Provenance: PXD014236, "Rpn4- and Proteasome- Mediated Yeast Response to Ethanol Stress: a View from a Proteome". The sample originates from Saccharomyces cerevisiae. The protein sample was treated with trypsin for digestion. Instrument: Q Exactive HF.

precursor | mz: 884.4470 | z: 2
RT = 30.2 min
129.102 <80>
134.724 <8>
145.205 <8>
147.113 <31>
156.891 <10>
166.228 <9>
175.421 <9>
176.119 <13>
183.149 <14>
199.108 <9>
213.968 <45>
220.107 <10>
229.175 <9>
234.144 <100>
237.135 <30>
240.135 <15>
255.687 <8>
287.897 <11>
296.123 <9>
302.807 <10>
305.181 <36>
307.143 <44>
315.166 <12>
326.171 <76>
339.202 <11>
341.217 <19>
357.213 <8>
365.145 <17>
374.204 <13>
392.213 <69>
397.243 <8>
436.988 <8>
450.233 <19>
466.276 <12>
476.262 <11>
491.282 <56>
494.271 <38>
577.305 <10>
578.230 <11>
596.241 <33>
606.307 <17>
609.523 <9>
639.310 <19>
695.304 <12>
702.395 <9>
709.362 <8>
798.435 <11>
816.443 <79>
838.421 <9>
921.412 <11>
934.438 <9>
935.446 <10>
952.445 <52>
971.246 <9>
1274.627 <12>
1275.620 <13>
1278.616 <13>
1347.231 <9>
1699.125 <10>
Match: KEVHTNQDPLDVSASK
Match probability: 99%
Modified residues: none
Calculated mass: 1766.8799 Da
Precursor mass error: -0.3 ppm
Cleavages seen: 10 of 15
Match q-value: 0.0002
Fragment annotation:
y1 147.113
y2 234.144
y3 305.181
y4 392.213
y5 491.282
y6 606.307
y8 816.443
y12 1274.627
b3 357.213
b4 494.271
b6 709.362
b8 952.445
b11(2+) 639.310
y1-H2O 129.102
y4-H2O 374.204
y8-H2O 798.435
b2-H2O 240.135
b3-H2O 339.202
b4-H2O 476.262
b5-H2O 577.305
b8-H2O 934.438
a4 466.276
int(VH) 237.135
int(DPL) 326.171
b8-H2O M+1 935.446
y12 M+1 1275.620